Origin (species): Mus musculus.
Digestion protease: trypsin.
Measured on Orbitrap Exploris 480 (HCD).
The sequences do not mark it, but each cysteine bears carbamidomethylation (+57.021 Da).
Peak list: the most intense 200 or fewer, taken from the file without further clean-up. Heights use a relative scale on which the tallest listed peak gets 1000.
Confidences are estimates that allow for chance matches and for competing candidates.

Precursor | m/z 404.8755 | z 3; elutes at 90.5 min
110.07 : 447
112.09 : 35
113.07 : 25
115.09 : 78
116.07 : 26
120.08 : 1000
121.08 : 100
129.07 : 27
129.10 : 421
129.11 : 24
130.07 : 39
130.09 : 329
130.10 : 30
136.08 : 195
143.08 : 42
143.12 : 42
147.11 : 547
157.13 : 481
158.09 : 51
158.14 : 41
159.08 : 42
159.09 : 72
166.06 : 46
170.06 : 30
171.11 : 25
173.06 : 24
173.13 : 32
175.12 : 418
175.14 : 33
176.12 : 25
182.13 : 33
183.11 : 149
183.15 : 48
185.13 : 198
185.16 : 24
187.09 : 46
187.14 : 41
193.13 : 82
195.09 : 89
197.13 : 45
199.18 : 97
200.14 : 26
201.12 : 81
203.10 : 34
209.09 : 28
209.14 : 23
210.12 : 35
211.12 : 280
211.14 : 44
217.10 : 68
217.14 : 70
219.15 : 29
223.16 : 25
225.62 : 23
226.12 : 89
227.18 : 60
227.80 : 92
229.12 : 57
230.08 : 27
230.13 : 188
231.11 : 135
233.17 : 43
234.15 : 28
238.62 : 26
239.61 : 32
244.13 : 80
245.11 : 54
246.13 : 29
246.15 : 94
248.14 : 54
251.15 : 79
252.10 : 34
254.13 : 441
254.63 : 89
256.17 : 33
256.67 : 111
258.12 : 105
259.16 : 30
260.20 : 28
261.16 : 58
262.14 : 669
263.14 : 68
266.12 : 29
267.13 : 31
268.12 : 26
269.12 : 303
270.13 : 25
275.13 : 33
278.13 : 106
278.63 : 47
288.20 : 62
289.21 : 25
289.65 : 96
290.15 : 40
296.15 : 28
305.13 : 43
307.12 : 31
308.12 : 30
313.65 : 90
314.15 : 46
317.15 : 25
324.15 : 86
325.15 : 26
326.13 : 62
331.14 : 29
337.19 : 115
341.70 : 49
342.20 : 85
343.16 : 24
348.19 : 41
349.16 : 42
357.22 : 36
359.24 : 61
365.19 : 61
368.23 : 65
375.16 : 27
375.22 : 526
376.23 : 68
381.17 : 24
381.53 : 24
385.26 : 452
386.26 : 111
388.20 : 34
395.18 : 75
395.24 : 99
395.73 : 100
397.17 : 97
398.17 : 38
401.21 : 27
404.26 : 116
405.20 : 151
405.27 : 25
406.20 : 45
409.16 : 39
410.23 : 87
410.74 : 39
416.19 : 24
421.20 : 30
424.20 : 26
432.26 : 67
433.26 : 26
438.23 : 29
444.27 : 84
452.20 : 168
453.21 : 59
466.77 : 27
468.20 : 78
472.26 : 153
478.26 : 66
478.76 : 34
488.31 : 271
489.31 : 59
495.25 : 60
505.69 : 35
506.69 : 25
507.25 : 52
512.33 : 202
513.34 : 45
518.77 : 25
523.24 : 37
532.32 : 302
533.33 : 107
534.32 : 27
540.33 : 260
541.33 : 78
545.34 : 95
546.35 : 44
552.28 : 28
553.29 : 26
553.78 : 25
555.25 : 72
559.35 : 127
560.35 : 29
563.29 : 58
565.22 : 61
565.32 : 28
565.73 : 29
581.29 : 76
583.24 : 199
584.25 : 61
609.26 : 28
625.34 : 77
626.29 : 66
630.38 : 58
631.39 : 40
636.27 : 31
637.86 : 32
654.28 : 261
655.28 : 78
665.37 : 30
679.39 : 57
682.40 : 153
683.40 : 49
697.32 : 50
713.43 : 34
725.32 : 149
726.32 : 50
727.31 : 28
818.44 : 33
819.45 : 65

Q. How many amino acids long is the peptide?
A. It has 11 residues.

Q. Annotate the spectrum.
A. 147.11 is y1 +K, 262.14 is y2 +D, 375.22 is y3 +L, 488.31 is y4 +L, 559.35 is y5 +A, 630.38 is y6 +A, 818.44 is y8 +GM, 478.26 is y9^2 +H, 258.12 is b2 +AW, 395.18 is b3 +H, 452.20 is b4 +G, 583.24 is b5 +M, 654.28 is b6 +A, 725.32 is b7 +A, 129.10 is y1-18, 130.09 is y1-17, 244.13 is y2-18, 245.11 is y2-17, 357.22 is y3-18, 401.21 is y8-17^2, 565.22 is b5-18, 636.27 is b6-18, 230.13 is a2, 555.25 is a5, 697.32 is a7, 256.17 is AAL internal, 326.13 is HGM internal, 331.14 is GMAA internal, 342.20 is LLD internal, 381.17 is WHG internal, 397.17 is HGMA internal, 110.07 is Imm-H, 159.09 is Imm-W, 263.14 is y2 13C, 376.23 is y3 13C, 398.17 is HGMA internal 13C, 453.21 is b4 13C, 489.31 is y4 13C, 560.35 is y5 13C, 584.25 is b5 13C, 655.28 is b6 13C, 726.32 is b7 13C

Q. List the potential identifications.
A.
- AWHGMAALLDK, probability 0.99

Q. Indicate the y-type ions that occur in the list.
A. y1, y2, y3, y4, y5, y6, y8 and y9.

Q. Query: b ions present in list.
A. b2, b3, b4, b5, b6 and b7.

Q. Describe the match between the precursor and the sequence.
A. A theoretical m/z of 404.8780 puts the error at -6.1 ppm.

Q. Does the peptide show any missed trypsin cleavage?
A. There are none.